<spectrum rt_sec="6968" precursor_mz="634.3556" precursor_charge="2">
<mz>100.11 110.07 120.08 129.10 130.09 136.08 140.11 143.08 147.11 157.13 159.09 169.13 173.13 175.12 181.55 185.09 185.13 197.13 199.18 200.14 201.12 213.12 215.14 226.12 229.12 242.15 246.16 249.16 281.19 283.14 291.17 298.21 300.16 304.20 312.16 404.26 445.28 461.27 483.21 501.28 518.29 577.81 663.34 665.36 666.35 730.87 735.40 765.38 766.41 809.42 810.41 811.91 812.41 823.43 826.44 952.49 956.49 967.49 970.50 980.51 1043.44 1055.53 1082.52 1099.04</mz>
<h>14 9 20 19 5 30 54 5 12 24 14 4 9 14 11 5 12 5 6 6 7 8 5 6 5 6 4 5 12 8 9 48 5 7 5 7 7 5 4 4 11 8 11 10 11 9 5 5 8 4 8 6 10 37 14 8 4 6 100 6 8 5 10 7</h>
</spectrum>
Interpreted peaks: 970.50 = y10; 298.21 = b2; 823.43 = y9; 120.08 = F immonium; 129.10 = y1-H2O; 147.11 = y1; 281.19 = b2-NH3; 518.29 = y6; 665.36 = y7; 291.17 = y3; 766.41 = y8; 952.49 = y10-H2O; 577.81 = y11++; 445.28 = b3; 130.09 = y1-NH3; 461.27 = y5
Hits:
1. LK(prop)FGTFGGLGSK (fairly confident)
Modifications: propionylation on K2; Formula: C60H94N14O16; Calculated mass: 1266.6972 Da; Bonds covered: 9 of 11; Protein match: Neuroblast differentiation-associated protein AHNAK (AHNAK, Q09666); Protein positions: 5820-5831; Taxon: Homo sapiens; Precursor neutral mass: 1266.697 Da; Stretches of unproven order: G8-L9, G10-S11

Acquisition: Species listed for the study: Escherichia coli and Homo sapiens. The digest was prepared with trypsin. Data were collected with HCD fragmentation on Orbitrap Eclipse.